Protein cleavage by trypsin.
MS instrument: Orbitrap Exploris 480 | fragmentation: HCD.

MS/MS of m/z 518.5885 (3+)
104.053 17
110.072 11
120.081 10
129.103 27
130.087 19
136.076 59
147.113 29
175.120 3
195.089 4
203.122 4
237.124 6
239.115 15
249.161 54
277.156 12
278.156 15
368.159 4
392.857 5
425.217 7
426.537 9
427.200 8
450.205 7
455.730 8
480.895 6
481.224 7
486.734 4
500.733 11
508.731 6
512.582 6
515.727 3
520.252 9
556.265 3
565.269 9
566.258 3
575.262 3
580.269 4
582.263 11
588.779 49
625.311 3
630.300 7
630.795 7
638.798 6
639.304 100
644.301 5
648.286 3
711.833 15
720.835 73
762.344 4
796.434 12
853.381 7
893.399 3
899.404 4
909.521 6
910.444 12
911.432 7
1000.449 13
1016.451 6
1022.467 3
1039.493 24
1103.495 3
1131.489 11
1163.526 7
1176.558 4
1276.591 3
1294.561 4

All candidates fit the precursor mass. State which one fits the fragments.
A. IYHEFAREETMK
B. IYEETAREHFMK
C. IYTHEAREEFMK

C fits best. Number of matched b and y ions: 7 for A, 9 for B and 16 for C.

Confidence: 99%
Peaks accounted for: 104.05 (immonium M), 110.07 (immonium H), 120.08 (immonium F), 129.10 (y1-H2O), 130.09 (y1-NH3), 136.08 (immonium Y), 147.11 (y1), 239.12 (internal-TH), 249.16 (a2), 277.16 (b2), 278.16 (y2), 368.16 (internal-THE), 392.86 (y9(3+)), 425.22 (y3), 426.54 (y10(3+)), 455.73 (y7(2+)), 480.90 (y11(3+)), 512.58 (precursor-H2O(3+)), 520.25 (y8(2+)), 556.27 (b9-H2O(2+)), 565.27 (b9(2+)), 580.27 (y9-NH3(2+)), 588.78 (y9(2+)), 630.30 (b10-NH3(2+)), 630.80 (y10-NH3(2+)), 638.80 (b10(2+)), 639.30 (y10(2+)), 644.30 (b5), 711.83 (y11-H2O(2+)), 720.84 (y11(2+)), 910.44 (y7), 1022.47 (y8-NH3), 1039.49 (y8), 1176.56 (y9), 1276.59 (b10)